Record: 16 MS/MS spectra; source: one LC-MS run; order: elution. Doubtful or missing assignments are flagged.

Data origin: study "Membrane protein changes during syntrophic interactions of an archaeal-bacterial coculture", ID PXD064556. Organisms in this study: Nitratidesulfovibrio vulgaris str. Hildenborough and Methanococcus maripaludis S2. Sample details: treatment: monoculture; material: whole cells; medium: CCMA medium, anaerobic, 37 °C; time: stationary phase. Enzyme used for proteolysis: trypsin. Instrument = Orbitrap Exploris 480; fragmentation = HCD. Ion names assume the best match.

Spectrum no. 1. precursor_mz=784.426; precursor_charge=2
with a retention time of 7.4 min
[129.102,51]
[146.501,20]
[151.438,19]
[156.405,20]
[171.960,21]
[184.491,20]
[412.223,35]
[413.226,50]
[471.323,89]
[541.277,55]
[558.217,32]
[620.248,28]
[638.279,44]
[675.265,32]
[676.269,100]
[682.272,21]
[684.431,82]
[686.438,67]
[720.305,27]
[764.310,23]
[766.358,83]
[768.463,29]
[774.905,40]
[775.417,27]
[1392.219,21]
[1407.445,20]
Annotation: none
Candidate: no reliable match
Measured neutral mass: 1566.837 Da

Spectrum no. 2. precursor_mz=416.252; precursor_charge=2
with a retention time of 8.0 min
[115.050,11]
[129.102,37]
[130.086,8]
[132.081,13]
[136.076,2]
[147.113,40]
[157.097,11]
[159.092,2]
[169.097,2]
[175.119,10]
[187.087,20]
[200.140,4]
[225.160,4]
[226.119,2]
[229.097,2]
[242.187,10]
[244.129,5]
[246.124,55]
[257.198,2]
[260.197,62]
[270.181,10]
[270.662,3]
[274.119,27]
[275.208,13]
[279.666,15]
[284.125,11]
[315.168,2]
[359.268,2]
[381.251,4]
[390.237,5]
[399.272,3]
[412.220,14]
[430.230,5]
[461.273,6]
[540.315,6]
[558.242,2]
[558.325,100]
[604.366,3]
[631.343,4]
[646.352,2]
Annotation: 147.113 is y1 +K; 275.208 is y2 +K; 390.237 is y3 +D; 604.366 is y5 +TI; 129.102 is y1-H2O; 130.086 is y1-NH3; 257.198 is y2-H2O; 200.140 is a2
Candidate: NLTIDKK
Estimated probability: 25%
Alternative assignments: NIEISKK [25%]; GVSNITIK [10%]; NLESLKK [5%]
The fragments do not clearly separate these candidates.
Measured neutral mass: 830.489 Da

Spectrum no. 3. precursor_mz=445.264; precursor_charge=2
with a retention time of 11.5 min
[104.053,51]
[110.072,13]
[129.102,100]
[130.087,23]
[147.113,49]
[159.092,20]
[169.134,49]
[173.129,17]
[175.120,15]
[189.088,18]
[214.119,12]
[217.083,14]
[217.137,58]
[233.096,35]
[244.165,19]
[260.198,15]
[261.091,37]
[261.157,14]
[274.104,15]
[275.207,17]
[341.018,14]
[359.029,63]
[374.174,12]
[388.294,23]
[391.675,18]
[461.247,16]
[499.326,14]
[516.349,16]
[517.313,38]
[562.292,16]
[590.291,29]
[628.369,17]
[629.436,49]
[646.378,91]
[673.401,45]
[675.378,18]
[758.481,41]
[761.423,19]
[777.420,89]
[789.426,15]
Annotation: 147.113 is y1 +K; 260.198 is y2 +I; 388.294 is y3 +K; 516.349 is y4 +Q; 629.436 is y5 +I; 758.481 is y6 +E; 261.091 is b2 +ME; 374.174 is b3 +I; 129.102 is y1-H2O; 130.087 is y1-NH3; 499.326 is y4-NH3; 233.096 is a2; 104.053 is immonium M
Candidate: MEIQKIK
Estimated probability: 98%
PTMs: none
Molecular formula: C39H72N10O11S
Measured neutral mass: 888.513 Da
Order not shown by the fragments: none

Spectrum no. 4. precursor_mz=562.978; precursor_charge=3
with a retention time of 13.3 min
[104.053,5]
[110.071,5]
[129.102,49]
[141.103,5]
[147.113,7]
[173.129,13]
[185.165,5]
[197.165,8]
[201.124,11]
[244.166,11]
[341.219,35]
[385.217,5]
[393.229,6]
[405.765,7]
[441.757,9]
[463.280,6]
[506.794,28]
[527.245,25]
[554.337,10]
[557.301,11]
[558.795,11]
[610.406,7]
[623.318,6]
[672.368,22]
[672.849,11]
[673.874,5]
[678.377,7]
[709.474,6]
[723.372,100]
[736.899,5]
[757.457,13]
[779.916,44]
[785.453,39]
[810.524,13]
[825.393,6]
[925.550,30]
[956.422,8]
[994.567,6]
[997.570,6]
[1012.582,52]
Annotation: 558.795 is y9(2+); 623.318 is y10(2+) +E; 672.849 is y11(2+) +V; 723.372 is y12(2+) +T; 779.916 is y13(2+) +I; 385.217 is y3-NH3; 557.301 is p-NH3(3+)
Candidate: KITVEVRDENTINR
Estimated probability: 90%
PTMs: none
Molecular formula: C70H123N23O25
Measured neutral mass: 1685.912 Da
Order not shown by the fragments: V6-R14
Likely co-fragmented peptide: ISDTVRIPPK (2+, m/z 563.34): 147.113 is y1; 201.124 is b2; 244.166 is y2; 341.219 is y3; 610.406 is y5; 672.368 is b6; 709.474 is y6; 785.453 is b7; 810.524 is y7; 925.550 is y8; 1012.582 is y9

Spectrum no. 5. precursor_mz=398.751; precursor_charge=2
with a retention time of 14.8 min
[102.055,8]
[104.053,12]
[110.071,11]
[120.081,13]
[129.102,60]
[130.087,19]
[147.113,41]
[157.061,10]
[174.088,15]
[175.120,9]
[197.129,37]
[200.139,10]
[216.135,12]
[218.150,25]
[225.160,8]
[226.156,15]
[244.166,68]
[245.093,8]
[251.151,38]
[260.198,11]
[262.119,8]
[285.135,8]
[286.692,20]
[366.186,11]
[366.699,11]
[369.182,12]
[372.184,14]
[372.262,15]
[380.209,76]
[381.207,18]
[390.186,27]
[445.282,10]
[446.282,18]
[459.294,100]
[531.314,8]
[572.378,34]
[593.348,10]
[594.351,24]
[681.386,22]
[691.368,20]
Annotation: 147.113 is y1 +K; 244.166 is y2 +P; 372.262 is y3 +K; 459.294 is y4 +S; 572.378 is y5 +I; 286.692 is y5(2+); 129.102 is y1-H2O; 130.087 is y1-NH3; 226.156 is y2-H2O; 197.129 is a2
Candidate: (pyro)-QLISKPK
Estimated probability: 95%
PTMs: cyclisation to pyroglutamate on the N-terminus
Molecular formula: C37H65N9O10
Measured neutral mass: 795.487 Da
Order not shown by the fragments: Q1-L2

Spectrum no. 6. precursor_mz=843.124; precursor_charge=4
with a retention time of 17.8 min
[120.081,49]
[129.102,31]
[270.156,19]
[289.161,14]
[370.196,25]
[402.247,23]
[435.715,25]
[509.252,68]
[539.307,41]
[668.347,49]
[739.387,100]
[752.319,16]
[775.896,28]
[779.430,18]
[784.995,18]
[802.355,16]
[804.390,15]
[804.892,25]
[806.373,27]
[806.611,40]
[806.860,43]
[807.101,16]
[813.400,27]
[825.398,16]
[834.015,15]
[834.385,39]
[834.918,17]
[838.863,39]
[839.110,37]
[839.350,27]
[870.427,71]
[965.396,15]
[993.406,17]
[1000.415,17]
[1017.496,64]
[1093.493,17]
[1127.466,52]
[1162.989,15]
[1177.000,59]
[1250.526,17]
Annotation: none
Candidate: unassigned
Measured neutral mass: 3368.467 Da

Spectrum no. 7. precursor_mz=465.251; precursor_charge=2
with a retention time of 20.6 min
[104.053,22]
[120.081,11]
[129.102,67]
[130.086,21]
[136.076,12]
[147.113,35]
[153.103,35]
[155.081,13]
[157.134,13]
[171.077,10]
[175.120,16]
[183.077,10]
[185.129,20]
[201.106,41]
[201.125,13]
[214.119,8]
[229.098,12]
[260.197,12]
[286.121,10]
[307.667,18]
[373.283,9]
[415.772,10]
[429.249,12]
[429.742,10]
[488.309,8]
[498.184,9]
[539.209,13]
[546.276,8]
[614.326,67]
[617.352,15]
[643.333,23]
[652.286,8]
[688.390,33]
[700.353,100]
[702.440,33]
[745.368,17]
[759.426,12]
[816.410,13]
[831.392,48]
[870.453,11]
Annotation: 175.120 is y1 +R; 614.326 is y5; 307.667 is y5(2+); 745.368 is y6 +M; 816.410 is y7 +A; 185.129 is b2 +LA; 157.134 is a2; 104.053 is immonium M
Candidate: LAMPLNDR
Estimated probability: 80%
Measured neutral mass: 928.487 Da

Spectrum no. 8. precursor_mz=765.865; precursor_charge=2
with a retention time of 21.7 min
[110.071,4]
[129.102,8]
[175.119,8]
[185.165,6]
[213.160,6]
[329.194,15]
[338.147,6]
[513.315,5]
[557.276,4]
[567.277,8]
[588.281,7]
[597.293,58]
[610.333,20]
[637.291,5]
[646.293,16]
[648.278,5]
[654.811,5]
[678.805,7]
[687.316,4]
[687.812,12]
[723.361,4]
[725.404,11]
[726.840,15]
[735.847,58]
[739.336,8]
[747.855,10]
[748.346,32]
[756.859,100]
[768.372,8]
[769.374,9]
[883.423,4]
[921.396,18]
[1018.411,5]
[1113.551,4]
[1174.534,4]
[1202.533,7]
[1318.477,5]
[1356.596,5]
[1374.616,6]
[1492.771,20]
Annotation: none
Candidate: no confident match
Measured neutral mass: 1529.715 Da

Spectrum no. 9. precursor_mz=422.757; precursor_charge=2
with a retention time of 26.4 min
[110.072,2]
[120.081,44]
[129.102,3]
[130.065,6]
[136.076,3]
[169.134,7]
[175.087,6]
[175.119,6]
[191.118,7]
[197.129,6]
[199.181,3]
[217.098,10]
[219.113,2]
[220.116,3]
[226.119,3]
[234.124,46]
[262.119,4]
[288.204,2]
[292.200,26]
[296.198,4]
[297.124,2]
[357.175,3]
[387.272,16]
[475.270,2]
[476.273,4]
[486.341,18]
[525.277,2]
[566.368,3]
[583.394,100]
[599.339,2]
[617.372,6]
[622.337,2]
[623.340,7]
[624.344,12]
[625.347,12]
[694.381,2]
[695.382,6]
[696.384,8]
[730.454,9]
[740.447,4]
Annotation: 617.372 is y5; 730.454 is y6 +I; 357.175 is b3 +NIE; 129.102 is y1-H2O
Candidate: NIERGKK
Estimated probability: 65%
Measured neutral mass: 843.499 Da

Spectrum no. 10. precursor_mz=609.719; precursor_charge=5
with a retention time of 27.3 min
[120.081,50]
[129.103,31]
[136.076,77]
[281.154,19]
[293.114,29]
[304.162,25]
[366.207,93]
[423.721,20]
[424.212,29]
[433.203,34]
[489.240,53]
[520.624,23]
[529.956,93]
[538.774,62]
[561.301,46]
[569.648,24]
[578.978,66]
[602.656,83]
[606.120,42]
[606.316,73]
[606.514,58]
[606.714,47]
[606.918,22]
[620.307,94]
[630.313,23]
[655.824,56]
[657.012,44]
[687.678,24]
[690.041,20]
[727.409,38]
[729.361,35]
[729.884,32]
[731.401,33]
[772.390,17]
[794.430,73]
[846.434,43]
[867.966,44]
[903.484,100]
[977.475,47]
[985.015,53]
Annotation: none
Candidate: unidentified
Measured neutral mass: 3043.559 Da

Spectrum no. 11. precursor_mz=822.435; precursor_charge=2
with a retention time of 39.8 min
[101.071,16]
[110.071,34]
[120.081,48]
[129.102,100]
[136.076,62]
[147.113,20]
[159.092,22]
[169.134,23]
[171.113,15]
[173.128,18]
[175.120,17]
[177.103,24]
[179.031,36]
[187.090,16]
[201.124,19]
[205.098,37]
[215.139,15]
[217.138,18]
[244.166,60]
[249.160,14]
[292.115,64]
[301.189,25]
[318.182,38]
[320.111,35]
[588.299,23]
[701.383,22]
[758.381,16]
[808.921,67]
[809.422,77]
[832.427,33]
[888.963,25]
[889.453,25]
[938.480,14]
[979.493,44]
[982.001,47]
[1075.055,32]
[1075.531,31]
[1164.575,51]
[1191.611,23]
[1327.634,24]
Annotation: none
Candidate: no reliable match
Measured neutral mass: 1642.855 Da

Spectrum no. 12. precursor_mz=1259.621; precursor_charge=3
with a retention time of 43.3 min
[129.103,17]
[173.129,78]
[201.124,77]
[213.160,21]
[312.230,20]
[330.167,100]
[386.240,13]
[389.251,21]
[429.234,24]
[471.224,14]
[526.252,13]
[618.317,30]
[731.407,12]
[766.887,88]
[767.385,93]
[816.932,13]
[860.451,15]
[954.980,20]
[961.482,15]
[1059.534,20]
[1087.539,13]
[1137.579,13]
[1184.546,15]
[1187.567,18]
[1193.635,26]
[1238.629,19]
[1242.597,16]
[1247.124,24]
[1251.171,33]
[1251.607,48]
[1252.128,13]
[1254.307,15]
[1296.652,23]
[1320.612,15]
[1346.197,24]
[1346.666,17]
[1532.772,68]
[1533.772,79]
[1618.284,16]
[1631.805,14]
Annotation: 389.251 is y4; 618.317 is y6 +ND; 731.407 is y7 +I; 860.451 is y8 +E; 1251.607 is y11 +DEF; 1532.772 is y14 +PAL; 766.887 is y14(2+); 1631.805 is y15 +V; 954.980 is y17(2+) +YN; 201.124 is b2 +SI; 330.167 is b3 +E; 429.234 is b4 +V; 129.103 is y1-H2O; 1346.666 is y12-H2O; 1059.534 is y19-NH3(2+); 526.252 is b5-NH3; 173.129 is a2; 213.160 is int IV; 312.230 is int IVV; 471.224 is int NENI; 767.385 is y14(2+) M+1; 1533.772 is y14 M+1
Candidate: SIEVNSDNDIVVNENIIYNVPALDEFEINDGKGK
Estimated probability: 90%
PTMs: none
Molecular formula: C164H258N42O60
Measured neutral mass: 3775.841 Da
Order not shown by the fragments: S1-I2, N5-I17, Y18-N19, P21-L23, D24-F26, N29-D30, G31-K34

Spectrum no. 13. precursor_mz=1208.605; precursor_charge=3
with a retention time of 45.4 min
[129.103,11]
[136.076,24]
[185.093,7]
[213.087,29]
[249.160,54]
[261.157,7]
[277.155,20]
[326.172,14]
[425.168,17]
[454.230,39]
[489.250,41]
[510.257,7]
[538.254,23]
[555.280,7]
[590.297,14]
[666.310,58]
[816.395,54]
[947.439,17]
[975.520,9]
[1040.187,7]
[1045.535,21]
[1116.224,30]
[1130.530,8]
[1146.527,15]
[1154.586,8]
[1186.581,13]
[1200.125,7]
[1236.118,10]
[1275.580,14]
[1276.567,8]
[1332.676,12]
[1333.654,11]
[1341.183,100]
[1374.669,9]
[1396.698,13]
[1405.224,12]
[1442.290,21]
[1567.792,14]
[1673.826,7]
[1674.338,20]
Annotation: 261.157 is y2 +NK; 489.250 is y4 +PM; 590.297 is y5 +T; 816.395 is y7 +PE; 947.439 is y8 +M; 538.254 is y9(2+) +Q; 1146.527 is y10 +A; 1275.580 is y11 +E; 1374.669 is y12 +V; 1186.581 is y20(2+); 1236.118 is y21(2+) +V; 1341.183 is y23(2+) +PI; 1405.224 is y24(2+) +Q; 1673.826 is y29(2+); 1116.224 is y29(3+); 277.155 is b2 +YI; 1567.792 is b27(2+); 129.103 is y1-H2O; 1332.676 is y23-NH3(2+); 1396.698 is y24-NH3(2+); 249.160 is a2; 185.093 is int PD-CO; 213.087 is int PD; 326.172 is int IPD; 425.168 is int PDPD; 454.230 is int PDLQ; 666.310 is int PDPDLQ; 136.076 is immonium Y; 1674.338 is y29(2+) M+1
Candidate: YIPDPDLQPIVLNNNWVEKVEAQMPETPMNK selected as M+1
Estimated probability: 90%
PTMs: none
Molecular formula: C162H252N40O50S2
Measured neutral mass: 3622.793 Da (M+1 peak)
Order not shown by the fragments: Y1-I2, P3-L7, P9-I10, L12-K19, P25-E26, P28-M29, N30-K31

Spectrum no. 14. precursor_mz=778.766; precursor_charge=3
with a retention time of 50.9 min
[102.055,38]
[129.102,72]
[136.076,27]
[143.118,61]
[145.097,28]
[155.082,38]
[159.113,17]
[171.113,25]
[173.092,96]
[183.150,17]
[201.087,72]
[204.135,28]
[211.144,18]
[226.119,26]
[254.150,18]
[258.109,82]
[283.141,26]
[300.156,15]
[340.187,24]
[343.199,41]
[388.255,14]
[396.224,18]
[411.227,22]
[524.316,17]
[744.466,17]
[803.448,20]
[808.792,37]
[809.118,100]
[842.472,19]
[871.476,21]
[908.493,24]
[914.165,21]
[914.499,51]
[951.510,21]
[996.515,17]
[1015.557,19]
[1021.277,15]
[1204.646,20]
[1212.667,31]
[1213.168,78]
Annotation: none
Candidate: no peptide assigned
Measured neutral mass: 2333.276 Da

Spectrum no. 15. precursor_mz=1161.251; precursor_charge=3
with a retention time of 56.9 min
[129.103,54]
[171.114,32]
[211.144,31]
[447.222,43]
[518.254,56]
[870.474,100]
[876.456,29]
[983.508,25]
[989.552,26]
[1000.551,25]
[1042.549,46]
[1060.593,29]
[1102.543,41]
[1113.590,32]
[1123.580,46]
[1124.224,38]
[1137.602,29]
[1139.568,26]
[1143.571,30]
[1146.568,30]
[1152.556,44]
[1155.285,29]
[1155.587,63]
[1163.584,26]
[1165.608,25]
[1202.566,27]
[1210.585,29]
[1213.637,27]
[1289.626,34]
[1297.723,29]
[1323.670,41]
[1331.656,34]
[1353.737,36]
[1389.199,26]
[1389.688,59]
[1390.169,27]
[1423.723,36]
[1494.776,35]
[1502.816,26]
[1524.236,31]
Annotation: none
Candidate: unassigned
Measured neutral mass: 3480.731 Da

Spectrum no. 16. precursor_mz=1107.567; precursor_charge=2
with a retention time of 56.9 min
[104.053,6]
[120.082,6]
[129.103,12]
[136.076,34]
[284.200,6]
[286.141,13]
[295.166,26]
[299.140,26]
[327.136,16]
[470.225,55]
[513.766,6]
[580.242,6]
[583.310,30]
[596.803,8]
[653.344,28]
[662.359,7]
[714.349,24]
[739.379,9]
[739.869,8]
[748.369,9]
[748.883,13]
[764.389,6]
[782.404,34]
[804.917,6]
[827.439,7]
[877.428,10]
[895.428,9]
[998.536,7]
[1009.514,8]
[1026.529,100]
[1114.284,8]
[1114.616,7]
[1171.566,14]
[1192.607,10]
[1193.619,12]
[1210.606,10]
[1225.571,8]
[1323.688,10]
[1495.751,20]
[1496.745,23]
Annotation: none
Candidate: not identified
Measured neutral mass: 2213.119 Da